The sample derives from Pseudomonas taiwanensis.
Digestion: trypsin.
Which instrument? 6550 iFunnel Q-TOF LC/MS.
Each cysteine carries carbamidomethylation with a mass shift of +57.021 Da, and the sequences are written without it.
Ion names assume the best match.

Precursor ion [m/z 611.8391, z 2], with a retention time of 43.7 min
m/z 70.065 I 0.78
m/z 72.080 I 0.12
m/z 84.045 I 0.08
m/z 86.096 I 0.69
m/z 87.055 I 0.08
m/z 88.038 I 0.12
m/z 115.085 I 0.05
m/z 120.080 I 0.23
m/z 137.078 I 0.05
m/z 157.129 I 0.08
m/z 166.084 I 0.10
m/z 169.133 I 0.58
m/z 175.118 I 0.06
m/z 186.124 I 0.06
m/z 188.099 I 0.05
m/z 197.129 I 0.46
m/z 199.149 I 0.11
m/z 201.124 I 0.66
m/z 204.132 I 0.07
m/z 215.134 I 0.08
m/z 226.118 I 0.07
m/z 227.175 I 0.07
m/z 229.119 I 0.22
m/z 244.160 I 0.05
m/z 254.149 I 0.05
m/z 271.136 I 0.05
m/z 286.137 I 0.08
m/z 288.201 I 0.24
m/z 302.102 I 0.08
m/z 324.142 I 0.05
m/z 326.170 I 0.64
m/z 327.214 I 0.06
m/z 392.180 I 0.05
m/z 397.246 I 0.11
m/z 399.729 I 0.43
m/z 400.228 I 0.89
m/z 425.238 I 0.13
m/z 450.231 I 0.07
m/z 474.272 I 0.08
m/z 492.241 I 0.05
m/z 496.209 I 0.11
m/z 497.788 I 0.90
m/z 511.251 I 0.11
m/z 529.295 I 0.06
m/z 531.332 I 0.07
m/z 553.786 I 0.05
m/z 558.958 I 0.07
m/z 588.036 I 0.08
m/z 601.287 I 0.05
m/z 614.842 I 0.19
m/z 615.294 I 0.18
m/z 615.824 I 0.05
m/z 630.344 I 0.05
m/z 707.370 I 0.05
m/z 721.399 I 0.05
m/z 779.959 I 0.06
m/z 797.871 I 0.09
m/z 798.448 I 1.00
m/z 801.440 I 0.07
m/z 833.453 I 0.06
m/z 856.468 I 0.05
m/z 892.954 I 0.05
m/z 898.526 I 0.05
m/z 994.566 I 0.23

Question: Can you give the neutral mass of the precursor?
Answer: The m/z less the proton mass (1.00728), all multiplied by 2, is 1221.664 Da.

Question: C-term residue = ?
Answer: Arginine, written R.

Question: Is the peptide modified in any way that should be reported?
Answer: No, none to report.

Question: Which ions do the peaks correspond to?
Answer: 175.118 (y1), 288.201 (y2), 474.272 (y4), 798.448 (y7), 399.729 (y7²⁺), 994.566 (y9), 497.788 (y9²⁺), 229.119 (b2), 326.170 (b3), 425.238 (b4), 88.038 (a1), 201.124 (a2), 397.246 (a4), 169.133 (int(PV-CO)), 197.129 (int(PV)), 226.118 (int(PQ)), 286.137 (int(VAD)), 511.251 (int(PQVAD)), 70.065 (P immonium), 72.080 (V immonium), 84.045 (Q-NH3 immonium), 86.096 (L/I immonium)

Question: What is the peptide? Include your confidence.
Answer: DLPVPQVADLR, very high, 99%

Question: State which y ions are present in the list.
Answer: y1, y2, y4, y7 and y9.